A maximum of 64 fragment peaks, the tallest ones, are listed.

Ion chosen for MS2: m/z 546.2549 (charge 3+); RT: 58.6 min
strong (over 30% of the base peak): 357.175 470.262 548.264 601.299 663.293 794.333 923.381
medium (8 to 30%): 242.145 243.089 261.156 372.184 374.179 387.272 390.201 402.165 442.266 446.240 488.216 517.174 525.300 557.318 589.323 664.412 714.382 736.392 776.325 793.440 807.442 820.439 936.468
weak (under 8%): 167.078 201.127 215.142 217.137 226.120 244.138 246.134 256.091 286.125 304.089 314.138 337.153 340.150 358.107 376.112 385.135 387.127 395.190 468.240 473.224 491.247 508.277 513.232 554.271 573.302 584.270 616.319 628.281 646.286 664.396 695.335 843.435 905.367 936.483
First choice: IDQLMIEMDGTENK
Confidence in the match: near certain
Precursor error: -3.4 ppm
Intensity explained: 58%
Bond coverage: 10 of 13
Peak labels: a2 201.127 | y2 261.156 | b3-NH3 340.150 | b3 357.175 | y3-H2O 372.184 | y3 390.201 | a4 442.266 | b4 470.262 | internal-DQLM 488.216 | y4 491.247 | y5 548.264 | b5-NH3 584.270 | b5 601.299 | y6 663.293 | b6 714.382 | y7-H2O 776.325 | y7 794.333 | b7 843.435 | y8-H2O 905.367 | y8 923.381

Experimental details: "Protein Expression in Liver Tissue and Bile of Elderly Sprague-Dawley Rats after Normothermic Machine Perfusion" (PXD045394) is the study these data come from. organism=Rattus norvegicus. Recorded for this sample: strain: Sprague-Dawley; material: liver tissue. Peptides were produced with trypsin as the protease. Spectra were acquired on impact II.